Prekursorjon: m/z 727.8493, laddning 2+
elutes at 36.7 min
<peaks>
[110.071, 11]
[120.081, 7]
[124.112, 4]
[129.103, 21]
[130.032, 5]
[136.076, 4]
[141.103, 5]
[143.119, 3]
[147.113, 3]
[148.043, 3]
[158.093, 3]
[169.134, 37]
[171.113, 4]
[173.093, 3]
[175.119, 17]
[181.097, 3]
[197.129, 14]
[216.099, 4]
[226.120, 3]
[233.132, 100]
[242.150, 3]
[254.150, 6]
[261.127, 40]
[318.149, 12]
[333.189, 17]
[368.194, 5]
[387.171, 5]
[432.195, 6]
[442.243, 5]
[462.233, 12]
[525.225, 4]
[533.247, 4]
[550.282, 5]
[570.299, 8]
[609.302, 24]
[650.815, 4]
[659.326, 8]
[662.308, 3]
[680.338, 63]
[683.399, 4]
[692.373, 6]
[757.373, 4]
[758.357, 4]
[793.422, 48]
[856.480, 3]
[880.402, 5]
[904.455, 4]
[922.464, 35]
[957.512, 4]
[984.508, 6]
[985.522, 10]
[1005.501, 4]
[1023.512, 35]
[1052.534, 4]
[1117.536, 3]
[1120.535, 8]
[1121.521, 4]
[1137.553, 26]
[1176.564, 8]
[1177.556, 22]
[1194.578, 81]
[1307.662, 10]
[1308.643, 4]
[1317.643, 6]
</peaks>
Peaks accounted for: 120.08 immonium F, 143.12 LG-28 internal, 158.09 y1-17, 171.11 LG internal, 175.12 y1, 197.13 b2-64, 216.10 NT internal, 233.13 a2, 254.15 b3-64, 261.13 b2, 318.15 b3, 333.19 y3, 368.19 b4-64, 432.20 b4, 462.23 y4, 609.30 y5, 680.34 y6, 793.42 y7, 904.46 y8-18, 922.46 y8, 1005.50 y9-18, 1023.51 y9, 1120.54 y10-17, 1137.55 y10, 1176.56 y11-18, 1177.56 y11-17, 1194.58 y11, 1307.66 y12
Candidates, best first:
* M(ox)LGNTEIAFESAR (confidence 99%)
PTMs: oxidation on M1; Formula: C61H99N17O22S; Monoisotopic mass: 1453.6871 Da; Precursor mass error: -2.1 ppm; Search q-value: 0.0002

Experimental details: Digestion of the proteins employed trypsin. Method used for fragmentation: HCD.